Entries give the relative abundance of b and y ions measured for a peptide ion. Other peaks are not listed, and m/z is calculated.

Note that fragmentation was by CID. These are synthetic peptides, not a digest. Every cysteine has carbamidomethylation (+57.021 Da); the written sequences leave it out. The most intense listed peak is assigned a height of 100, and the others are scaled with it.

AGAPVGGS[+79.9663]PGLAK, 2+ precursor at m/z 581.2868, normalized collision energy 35
1015.461=3 (b12), 962.471=5 (y10), 865.418=3 (y9), 766.349=12 (y8)
709.328=4 (y7), 677.265=1 (b8), 652.307=1 (y6), 517.258=12 (y11++)
510.267=1 (b7), 485.308=7 (y5), 481.739=100 (y10++), 453.246=3 (b6)
433.213=22 (y9++), 396.224=6 (b5), 297.156=1 (b4), 218.150=2 (y2)
200.103=1 (b3)

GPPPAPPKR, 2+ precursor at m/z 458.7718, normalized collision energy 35
762.462=84 (y7), 742.425=4 (b8), 665.409=72 (y6), 614.330=5 (b7)
568.357=14 (y5), 517.277=3 (b6), 497.319=16 (y4), 430.261=11 (y8++)
420.224=17 (b5), 400.267=5 (y3), 381.735=100 (y7++), 371.716=3 (b8++)
349.187=5 (b4), 333.208=5 (y6++), 252.134=17 (b3), 175.119=4 (y1)
155.081=22 (b2)

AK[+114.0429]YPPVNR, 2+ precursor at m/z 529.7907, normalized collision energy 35
884.462=2 (b7), 770.420=3 (b6), 745.399=83 (y6), 582.336=100 (y5)
574.298=2 (b4), 494.272=5 (y7++), 485.283=8 (y4), 477.246=78 (b3)
314.182=27 (b2), 289.162=4 (y2), 243.145=4 (y4++), 175.119=1 (y1)

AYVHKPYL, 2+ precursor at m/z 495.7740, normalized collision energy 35
859.446=3 (b7), 756.440=35 (y6), 696.383=3 (b6), 657.372=71 (y5)
599.330=11 (b5), 520.313=34 (y4), 471.235=18 (b4), 460.255=22 (y7++)
430.227=36 (b7++), 392.218=16 (y3), 378.724=100 (y6++), 334.176=9 (b3)
329.190=25 (y5++), 295.165=3 (y2), 260.660=5 (y4++), 236.121=5 (b4++)
235.108=48 (b2)

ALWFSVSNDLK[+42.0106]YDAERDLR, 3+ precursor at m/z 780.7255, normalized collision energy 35
1083.529=4 (b18++), 1078.524=41 (y17++), 1026.987=3 (b17++), 1020.479=1 (b9)
985.484=88 (y16++), 911.950=100 (y15++), 905.452=2 (b8), 868.434=36 (y14++)
818.900=74 (y13++), 791.409=1 (b7), 759.411=6 (y6), 733.869=1 (b12++)
718.362=3 (y11++), 704.377=7 (b6), 688.374=1 (y5), 660.849=5 (y10++)
605.308=5 (b5), 604.307=2 (y9++), 559.331=1 (y4), 519.254=4 (y8++)
518.276=5 (b4), 437.723=1 (y7++), 403.230=1 (y3), 371.208=9 (b3)
288.203=8 (y2)

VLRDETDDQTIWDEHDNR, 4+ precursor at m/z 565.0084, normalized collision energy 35
1072.491=2 (b9), 971.397=2 (y7), 944.432=4 (b8), 927.419=1 (b15++)
887.369=2 (y14++), 858.889=2 (b14++), 829.405=10 (b7), 822.848=2 (y13++)
794.368=4 (b13++), 785.317=11 (y6), 772.324=14 (y12++), 736.854=4 (b12++)
719.986=12 (y17+++), 714.811=26 (y11++), 714.378=11 (b6), 694.971=3 (b17+++)
682.291=13 (y16+++), 670.290=6 (y5), 657.297=24 (y10++), 643.815=6 (b11++)
618.615=3 (b15+++), 613.330=7 (b5), 593.268=65 (y9++), 591.915=4 (y14+++)
587.273=12 (b10++), 548.901=26 (y13+++), 542.744=100 (y8++), 541.248=21 (y4)
536.749=23 (b9++), 515.218=12 (y12+++), 486.202=53 (y7++), 484.288=3 (b4)
476.876=10 (y11+++), 472.720=21 (b8++), 438.534=4 (y10+++), 415.206=19 (b7++)
404.189=2 (y3), 395.848=2 (y9+++), 393.162=6 (y6++), 369.261=3 (b3)
362.165=1 (y8+++), 357.693=5 (b6++), 335.649=13 (y5++), 307.169=2 (b5++)
289.162=8 (y2), 271.128=1 (y4++), 262.444=2 (y6+++), 242.648=2 (b4++)
213.160=3 (b2), 185.134=4 (b3++), 175.119=1 (y1)

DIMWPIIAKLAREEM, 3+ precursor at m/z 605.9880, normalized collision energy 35
794.423=100 (y13++), 728.903=24 (y12++), 635.863=12 (y11++), 546.238=2 (b4)
530.795=19 (y9++), 360.159=2 (b3), 229.118=5 (b2)

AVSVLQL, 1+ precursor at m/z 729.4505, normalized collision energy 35
598.356=100 (b6), 559.345=24 (y5), 472.313=7 (y4), 470.297=68 (b5)
373.245=25 (y3), 357.213=16 (b4), 260.160=8 (y2), 258.145=2 (b3)